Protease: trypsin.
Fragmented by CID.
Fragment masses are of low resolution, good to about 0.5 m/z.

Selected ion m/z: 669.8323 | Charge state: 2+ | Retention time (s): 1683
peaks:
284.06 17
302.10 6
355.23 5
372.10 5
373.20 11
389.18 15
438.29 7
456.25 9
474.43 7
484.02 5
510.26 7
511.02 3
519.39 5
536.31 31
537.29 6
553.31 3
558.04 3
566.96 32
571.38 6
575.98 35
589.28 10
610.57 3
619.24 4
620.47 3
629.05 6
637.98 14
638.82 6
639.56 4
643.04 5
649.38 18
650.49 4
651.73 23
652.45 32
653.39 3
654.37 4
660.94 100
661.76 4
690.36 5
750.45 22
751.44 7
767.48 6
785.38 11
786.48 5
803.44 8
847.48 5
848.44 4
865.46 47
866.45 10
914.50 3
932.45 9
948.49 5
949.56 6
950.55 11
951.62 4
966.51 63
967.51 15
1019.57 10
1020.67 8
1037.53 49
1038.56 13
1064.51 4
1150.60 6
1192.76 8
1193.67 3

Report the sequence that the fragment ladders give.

Precursor at m/z 669.8323 and 2+, hence neutral mass 1337.650 Da.

We read the y series from the C-terminus, starting from water plus a proton (19.018):
y? 389.18: +370.16 = unidentified residues
y? 536.31: +147.13 = perhaps F, or M(+15.99)
y? 649.38: +113.07 = L/I
y? 750.45: +101.07 = T
y? 865.46: +115.01 = D
y? 966.51: +101.05 = T
y? 1037.53: +71.02 = A
y? 1150.60: +113.07 = L/I
Subtract the last y ion from the whole peptide (MH+): 188.06 = a gap that could be G + M, or S + T

b series from the N-terminal end, starting value H+ (1.007):
b? 302.10: +301.09 = a gap that could be D + W
b? 373.20: +71.10 = A
b? 474.43: +101.23 = T
b? 589.28: +114.85 = D
b? 690.36: +101.08 = T
b? 803.44: +113.08 = L/I
b? 950.55: +147.11 = perhaps F, or M(+15.99)
b? 1064.51: +113.96 = N
Difference between MH+ less water and the last b ion: 256.14 = perhaps K/Q + K/Q

Reading, N- to C-terminus: {188.06}LATDTL{147.11}N{256.14} (unresolved stretches are given as masses). Any L could be I.

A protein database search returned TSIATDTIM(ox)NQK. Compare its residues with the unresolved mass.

188.06: TS, 188.080 by calculation
147.11: M(ox), 147.035 by calculation
256.14: QK, 256.154 by calculation
Calculated mass 1337.650 Da; observed 1337.650 Da.

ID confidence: 0.99
Fragment matches: 389.18: y3; 536.31: y4; 649.38: y5; 750.45: y6; 865.46: y7; 966.51: y8; 1037.53: y9; 1150.60: y10; 575.98: y10^2+; 302.10: b3; 373.20: b4; 474.43: b5; 589.28: b6; 690.36: b7; 803.44: b8; 950.55: b9; 1064.51: b10; 847.48: y7-H2O; 948.49: y8-H2O; 949.56: y8-NH3; 1019.57: y9-H2O; 566.96: y10-H2O^2+; 284.06: b3-H2O; 355.23: b4-H2O; 456.25: b5-H2O; 571.38: b6-H2O; 785.38: b8-H2O; 932.45: b9-H2O; 660.94: precursor-H2O^2+; 537.29: y4 iso1; 650.49: y5 iso1; 751.44: y6 iso1; 786.48: b8-H2O iso1; 866.45: y7 iso1; 951.62: b9 iso1; 967.51: y8 iso1; 1020.67: y9-H2O iso1; 1038.56: y9 iso1